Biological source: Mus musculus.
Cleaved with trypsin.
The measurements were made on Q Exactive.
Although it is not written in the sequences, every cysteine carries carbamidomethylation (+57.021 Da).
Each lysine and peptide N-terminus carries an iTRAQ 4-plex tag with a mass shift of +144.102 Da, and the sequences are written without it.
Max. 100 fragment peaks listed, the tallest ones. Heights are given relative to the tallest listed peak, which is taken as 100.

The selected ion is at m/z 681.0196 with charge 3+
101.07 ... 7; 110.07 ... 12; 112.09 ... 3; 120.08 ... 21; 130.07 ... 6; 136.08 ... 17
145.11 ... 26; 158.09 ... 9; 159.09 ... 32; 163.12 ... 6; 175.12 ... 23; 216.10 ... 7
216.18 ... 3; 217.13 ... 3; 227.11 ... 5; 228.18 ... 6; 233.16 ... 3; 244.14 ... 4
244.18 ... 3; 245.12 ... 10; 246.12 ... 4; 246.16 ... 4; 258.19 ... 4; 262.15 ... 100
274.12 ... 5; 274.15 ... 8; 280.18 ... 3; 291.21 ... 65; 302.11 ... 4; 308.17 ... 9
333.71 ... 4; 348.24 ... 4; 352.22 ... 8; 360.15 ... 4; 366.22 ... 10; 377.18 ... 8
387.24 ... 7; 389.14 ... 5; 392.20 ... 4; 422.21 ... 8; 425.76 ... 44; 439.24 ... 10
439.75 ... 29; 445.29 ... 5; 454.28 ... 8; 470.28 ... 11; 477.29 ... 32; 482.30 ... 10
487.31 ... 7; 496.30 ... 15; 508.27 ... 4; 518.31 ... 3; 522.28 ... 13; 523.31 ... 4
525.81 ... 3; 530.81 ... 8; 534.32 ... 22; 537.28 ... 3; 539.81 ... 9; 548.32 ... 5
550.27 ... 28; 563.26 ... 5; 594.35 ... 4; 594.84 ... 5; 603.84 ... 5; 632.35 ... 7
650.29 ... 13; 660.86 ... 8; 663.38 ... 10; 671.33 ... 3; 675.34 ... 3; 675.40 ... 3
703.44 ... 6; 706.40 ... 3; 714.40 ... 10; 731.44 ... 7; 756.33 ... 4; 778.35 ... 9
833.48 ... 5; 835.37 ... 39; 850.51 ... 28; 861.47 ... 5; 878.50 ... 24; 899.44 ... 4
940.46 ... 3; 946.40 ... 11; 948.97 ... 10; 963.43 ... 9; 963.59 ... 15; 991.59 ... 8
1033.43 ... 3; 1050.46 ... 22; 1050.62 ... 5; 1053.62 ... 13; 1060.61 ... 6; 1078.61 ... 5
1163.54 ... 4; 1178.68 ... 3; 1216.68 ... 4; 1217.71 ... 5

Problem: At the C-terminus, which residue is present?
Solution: It is arginine (R).

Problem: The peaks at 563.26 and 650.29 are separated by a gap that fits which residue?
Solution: The difference is 87.03, which corresponds to serine (S), residue mass 87.03.

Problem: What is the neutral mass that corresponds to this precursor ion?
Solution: Mass (neutral) 2040.037 Da, computed as (m/z − 1.00728) × 3.

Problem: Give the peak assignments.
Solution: 175.12 is y1+; 262.15 is y2+; 377.18 is y3+; 563.26 is y4+; 650.29 is y5+; 778.35 is y7+; 835.37 is y8+; 963.43 is y9+; 1050.46 is y10+; 1163.54 is y11+; 899.44 is y16++; 244.18 is b1+; 487.31 is b3+; 731.44 is b5+; 366.22 is b5++; 878.50 is b6+; 439.75 is b6++; 991.59 is b7+; 496.30 is b7++; 1078.61 is b8+; 539.81 is b8++; 603.84 is b9++; 632.35 is b10++; 660.86 is b11++; 158.09 is y1-NH3+; 244.14 is y2-H2O+; 245.12 is y2-NH3+; 360.15 is y3-NH3+; 946.40 is y9-NH3+; 1033.43 is y10-NH3+; 470.28 is b3-NH3+; 714.40 is b5-NH3+; 861.47 is b6-NH3+; 1060.61 is b8-H2O+; 530.81 is b8-H2O++; 594.84 is b9-H2O++; 216.18 is a1+; 703.44 is a5+; 850.51 is a6+; 963.59 is a7+; 1050.62 is a8+; 675.34 is prec-NH3+++; 216.10 is int(SQ); 246.12 is int(SW-CO); 274.12 is int(SW); 302.11 is int(WD); 389.14 is int(SWD); 392.20 is int(PFF); 101.07 is Q immonium; 112.09 is R-NH3 immonium; 120.08 is F immonium; 159.09 is W immonium; 145.11 is intact tag

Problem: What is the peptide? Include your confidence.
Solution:
- VSRPFFISQGGASWDSR 0.99

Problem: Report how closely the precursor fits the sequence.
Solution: The theoretical m/z is 681.0172, which gives an error of +3.5 ppm.

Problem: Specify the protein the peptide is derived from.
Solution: Deleted in lung and esophageal cancer 1 (Dlec1, D3Z6E8), residues 1513 to 1529.